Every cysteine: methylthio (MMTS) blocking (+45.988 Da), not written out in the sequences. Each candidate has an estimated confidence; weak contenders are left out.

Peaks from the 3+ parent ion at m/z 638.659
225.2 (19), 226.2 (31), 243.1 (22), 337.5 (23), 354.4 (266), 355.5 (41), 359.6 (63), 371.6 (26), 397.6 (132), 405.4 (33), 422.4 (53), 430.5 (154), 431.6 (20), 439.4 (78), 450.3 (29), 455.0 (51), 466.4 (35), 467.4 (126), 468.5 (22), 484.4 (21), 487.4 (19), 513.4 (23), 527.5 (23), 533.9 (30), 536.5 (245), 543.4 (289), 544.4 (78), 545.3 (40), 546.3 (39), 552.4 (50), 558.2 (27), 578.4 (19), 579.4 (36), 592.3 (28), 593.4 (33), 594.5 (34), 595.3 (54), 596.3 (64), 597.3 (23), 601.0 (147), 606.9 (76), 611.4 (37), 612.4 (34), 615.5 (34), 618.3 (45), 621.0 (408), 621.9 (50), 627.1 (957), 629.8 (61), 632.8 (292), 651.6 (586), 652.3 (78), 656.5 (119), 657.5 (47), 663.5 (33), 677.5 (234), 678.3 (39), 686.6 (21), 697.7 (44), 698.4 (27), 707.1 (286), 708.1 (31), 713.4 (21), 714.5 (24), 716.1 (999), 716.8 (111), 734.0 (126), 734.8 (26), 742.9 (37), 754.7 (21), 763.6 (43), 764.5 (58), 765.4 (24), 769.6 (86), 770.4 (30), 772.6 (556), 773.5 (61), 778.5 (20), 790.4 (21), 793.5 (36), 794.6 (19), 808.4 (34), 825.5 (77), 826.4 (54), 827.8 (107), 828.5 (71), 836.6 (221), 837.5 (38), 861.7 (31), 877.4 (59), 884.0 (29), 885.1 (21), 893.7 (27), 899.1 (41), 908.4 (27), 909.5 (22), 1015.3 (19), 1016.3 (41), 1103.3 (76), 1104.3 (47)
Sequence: QNQIETEYDHLLALAR, 99%
Modified residues: none | Calculated mass: 1912.9643 Da | Intensity explained: 57% | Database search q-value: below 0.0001 | From protein: SH3 domain-containing protein (BEMITA_LOCUS3371, A0A9P0CBB6) | Position in protein: 1128-1143 | Measured neutral mass: 1912.955 Da | Order taken from the database: Q1-N2, Y8-D9, A13-R16
Peaks accounted for:
mz,ion
716.1,y12(2+)
651.6,y11(2+)
772.6,y13(2+)
621.0,b10-H2O(2+)
632.8,p-H2O(3+)
543.4,y5
707.1,y12-H2O(2+)
536.5,y9(2+)
677.5,b11-H2O(2+)
836.6,y14(2+)
430.5,y4
601.0,y10(2+)
397.6,y7(2+)
467.4,b4-NH3
734.0,b12-H2O(2+)
656.5,y6
827.8,y14-H2O(2+) or y14-NH3(2+)
769.6,b13-H2O(2+)
544.4,y5 M+1
657.5,y6 M+1
793.5,y7
714.5,b6
243.1,b2
468.5,b4-NH3 M+1
484.4,b4
431.6,y4 M+1
794.6,y7 M+1

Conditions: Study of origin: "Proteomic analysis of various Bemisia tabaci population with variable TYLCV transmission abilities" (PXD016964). The origin of the sample is Bemisia tabaci. Recorded for this sample: material: whole adult insects; medium: cotton seedlings. Peptides were generated by digestion with trypsin. The experiment used LTQ Orbitrap Velos as its mass spectrometer. Fragments were measured at unit resolution, so match them within 0.5 m/z.